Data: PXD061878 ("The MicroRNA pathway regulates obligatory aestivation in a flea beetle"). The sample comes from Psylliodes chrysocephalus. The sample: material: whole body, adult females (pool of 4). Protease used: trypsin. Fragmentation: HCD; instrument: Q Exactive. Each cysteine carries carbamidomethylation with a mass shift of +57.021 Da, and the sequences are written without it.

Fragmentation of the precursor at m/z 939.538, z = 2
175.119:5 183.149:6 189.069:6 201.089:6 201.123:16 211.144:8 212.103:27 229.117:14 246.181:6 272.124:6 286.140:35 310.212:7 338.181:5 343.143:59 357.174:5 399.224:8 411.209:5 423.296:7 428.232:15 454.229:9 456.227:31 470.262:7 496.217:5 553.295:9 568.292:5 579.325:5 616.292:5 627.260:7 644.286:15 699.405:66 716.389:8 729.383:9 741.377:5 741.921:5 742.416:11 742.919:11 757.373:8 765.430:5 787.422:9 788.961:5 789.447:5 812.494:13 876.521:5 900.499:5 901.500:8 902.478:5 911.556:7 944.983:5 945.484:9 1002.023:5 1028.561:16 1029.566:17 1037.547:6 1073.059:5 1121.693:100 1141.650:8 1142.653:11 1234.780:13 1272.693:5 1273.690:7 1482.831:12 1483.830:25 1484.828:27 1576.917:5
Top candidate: MGIPNMLPLVIPQIDVK (confidence 99%)
Molecular formula: C86H148N20O22S2
Calculated monoisotopic mass: 1877.0518 Da
Intensity explained: 49%
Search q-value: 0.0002
Protein's organism: Psylliodes chrysocephalus
Measured neutral mass: 1877.061 Da
Residues whose order the peaks leave open: M1-G2, P4-M6, P8-L9, P12-D15, V16-K17
Explained peaks: y(10) (1121.693) | y(6) (699.405) | int(PNM) (343.143) | int(IPNM) (456.227) | b(6) (644.286) | y(7) (812.494) | y(11) (1234.780) | a(7) (729.383) | int(PQIDV) (553.295) | int(PQID) (454.229) | b(7) (757.373) | b(6)-NH3 (627.260) | int(PLV) (310.212) | y(8) (911.556) | int(LPLV) (423.296) | b(2) (189.069) | y(2) (246.181) | a(6) (616.292) | y(14) (1576.917) | y(14)++ (788.961) | b(5)-NH3 (496.217) | int(QID) (357.174)
Probable second peptide in the scan: DLGLAEAAALSCGTPLMLGALAHQIYR (3+), giving y(1) (175.119) | b(2) (229.117) | b(3) (286.140) | y(2) (338.181) | b(4) (399.224) | b(5) (470.262) | y(4) (579.325) | y(5) (716.389) | b(8) (741.377) | y(6) (787.422) | y(7) (900.499) | y(9) (1028.561) | y(10) (1141.650) | y(11) (1272.693) | y(13) (1482.831)